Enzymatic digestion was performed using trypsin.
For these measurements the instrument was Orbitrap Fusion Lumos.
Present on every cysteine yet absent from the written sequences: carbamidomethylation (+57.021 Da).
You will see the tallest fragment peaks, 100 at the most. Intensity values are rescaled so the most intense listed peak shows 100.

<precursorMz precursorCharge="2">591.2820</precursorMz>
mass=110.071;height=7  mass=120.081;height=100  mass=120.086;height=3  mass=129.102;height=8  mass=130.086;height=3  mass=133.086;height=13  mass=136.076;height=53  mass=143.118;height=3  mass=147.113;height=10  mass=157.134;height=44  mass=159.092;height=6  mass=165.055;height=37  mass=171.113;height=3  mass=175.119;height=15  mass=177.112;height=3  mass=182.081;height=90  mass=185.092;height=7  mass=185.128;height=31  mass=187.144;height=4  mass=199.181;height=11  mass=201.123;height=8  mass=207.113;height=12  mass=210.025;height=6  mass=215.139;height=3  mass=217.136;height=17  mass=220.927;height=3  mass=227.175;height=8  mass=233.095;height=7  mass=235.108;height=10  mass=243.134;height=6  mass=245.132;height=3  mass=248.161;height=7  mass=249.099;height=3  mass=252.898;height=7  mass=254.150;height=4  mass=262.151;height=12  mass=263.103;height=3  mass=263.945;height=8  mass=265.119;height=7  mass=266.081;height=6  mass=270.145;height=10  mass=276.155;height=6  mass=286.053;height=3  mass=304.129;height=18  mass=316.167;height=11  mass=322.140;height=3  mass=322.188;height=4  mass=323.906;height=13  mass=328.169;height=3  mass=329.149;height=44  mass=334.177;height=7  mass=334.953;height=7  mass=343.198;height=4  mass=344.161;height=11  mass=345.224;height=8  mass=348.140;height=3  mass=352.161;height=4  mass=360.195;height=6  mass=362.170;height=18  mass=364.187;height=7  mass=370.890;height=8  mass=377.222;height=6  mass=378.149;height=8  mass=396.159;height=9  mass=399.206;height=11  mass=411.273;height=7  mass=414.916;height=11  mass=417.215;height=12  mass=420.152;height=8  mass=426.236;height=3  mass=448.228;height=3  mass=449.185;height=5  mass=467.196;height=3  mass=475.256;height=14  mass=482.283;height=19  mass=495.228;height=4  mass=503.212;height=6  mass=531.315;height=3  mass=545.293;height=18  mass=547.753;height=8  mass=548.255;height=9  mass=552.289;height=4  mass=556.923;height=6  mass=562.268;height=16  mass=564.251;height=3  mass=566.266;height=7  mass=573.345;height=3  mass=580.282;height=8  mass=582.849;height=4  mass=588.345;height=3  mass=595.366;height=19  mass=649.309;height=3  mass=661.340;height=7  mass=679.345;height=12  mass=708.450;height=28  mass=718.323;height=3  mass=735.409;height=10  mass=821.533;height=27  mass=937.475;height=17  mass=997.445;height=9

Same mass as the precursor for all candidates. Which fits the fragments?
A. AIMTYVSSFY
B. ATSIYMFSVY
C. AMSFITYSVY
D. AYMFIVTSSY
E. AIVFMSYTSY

A
Matched b and y ions by option: 9 for A, 1 for B, 1 for C, 2 for D and 3 for E.

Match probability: 99%
Assigned peaks: 120.081 Imm-F | 136.076 Imm-Y | 157.134 a(2) | 182.081 y(1) | 185.128 b(2) | 304.129 int. SSF-H2O | 316.167 b(3) | 322.140 int. SSF | 329.149 y(2) | 364.187 int. TYV | 378.149 int. MTY-H2O | 396.159 int. MTY | 399.206 b(4)-H2O | 417.215 b(4) | 495.228 int. MTYV | 503.212 y(4) | 562.268 b(5)-H2O | 580.282 b(5) | 661.340 b(6)-H2O | 679.345 b(6) | 997.445 y(8)